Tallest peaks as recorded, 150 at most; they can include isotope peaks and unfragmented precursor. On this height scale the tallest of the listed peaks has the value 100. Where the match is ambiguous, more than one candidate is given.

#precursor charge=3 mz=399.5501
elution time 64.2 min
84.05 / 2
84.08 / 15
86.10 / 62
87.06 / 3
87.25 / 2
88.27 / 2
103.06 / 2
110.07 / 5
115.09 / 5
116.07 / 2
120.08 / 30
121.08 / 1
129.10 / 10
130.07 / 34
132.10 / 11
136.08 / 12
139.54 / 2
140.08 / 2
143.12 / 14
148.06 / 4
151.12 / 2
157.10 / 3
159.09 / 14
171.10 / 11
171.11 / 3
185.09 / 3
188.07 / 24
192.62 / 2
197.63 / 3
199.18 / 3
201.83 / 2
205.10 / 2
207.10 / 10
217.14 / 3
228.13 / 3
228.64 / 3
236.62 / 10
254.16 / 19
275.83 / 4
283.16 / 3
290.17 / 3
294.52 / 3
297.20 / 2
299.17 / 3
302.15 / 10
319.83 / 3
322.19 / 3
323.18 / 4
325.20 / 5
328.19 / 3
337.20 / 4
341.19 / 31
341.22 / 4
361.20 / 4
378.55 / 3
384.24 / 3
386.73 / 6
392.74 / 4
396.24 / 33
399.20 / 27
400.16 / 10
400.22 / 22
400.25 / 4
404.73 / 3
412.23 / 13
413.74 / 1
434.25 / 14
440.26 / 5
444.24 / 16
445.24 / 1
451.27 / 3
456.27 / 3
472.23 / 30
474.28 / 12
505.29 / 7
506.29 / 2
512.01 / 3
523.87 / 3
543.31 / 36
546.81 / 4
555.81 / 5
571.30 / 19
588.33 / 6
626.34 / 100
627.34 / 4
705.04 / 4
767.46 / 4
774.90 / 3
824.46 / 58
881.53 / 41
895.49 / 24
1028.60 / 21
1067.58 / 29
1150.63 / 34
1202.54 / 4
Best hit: SPRMVPRAPW - 99%
PTMs: none
Precursor mass error: +0.0 ppm
Share of listed intensity explained: 36%
From protein: HLA class I histocompatibility antigen, alpha chain E (HLA-E, P13747)
Stretches of unproven order: S1-P2, P6-R7
Peak annotations: 157.10 a2, 159.09 W immonium, 171.10 b3(2+), 185.09 b2, 205.10 y1, 236.62 b4(2+), 302.15 y2, 323.18 b3-H2O, 325.20 int(PRA), 341.19 b3, 444.24 a4, 445.24 a4 isotope, 472.23 b4, 543.31 a5, 571.30 b5, 626.34 y5, 627.34 y5 isotope, 824.46 b7, 895.49 b8

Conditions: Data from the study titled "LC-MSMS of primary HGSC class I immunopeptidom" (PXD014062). The specimen is from Homo sapiens. A protease was not used on the sample before the peptides were measured. Run on Q Exactive HF.